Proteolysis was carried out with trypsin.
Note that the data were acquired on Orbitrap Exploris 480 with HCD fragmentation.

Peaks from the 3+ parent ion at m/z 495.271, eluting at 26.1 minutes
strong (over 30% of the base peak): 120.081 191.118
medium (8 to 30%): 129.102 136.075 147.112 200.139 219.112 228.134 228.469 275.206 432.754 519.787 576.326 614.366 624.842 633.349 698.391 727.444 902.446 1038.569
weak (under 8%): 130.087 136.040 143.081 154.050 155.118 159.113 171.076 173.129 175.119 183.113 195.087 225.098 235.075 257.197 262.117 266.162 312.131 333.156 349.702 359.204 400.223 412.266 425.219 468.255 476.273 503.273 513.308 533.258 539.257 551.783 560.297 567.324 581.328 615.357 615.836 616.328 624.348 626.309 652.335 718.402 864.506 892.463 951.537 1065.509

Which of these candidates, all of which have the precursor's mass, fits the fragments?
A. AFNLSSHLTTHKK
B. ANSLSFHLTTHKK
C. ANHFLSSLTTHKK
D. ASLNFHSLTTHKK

Chosen: A (AFNLSSHLTTHKK). In terms of matched b and y ions, the counts are 16 for A, 8 for B, 7 for C and 8 for D.

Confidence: almost certain, 99%
Identified fragments:
147.112 → y(1)
275.206 → y(2)
412.266 → y(3)
513.308 → y(4)
614.366 → y(5)
727.444 → y(6)
864.506 → y(7)
432.754 → y(7)^2
951.537 → y(8)
476.273 → y(8)^2
1038.569 → y(9)
519.787 → y(9)^2
576.326 → y(10)^2
633.349 → y(11)^2
219.112 → b(2)
333.156 → b(3)
129.102 → y(1)-H2O
130.087 → y(1)-NH3
257.197 → y(2)-H2O
567.324 → y(10)-H2O^2
624.348 → y(11)-H2O^2
624.842 → y(11)-NH3^2
191.118 → a(2)
200.139 → internal-NL-CO
225.098 → internal-SH
228.134 → internal-NL
262.117 → internal-FN
266.162 → internal-HK
312.131 → internal-SSH
468.255 → internal-TTHK
120.081 → Imm-F
Another precursor seems to contribute: SM[+15.9949]SVYCTPNKPSR (3+), giving y(1) 175.119, b(2) 235.075, y(3) 359.204, y(6) 698.391, y(8) 902.446, y(9) 1065.509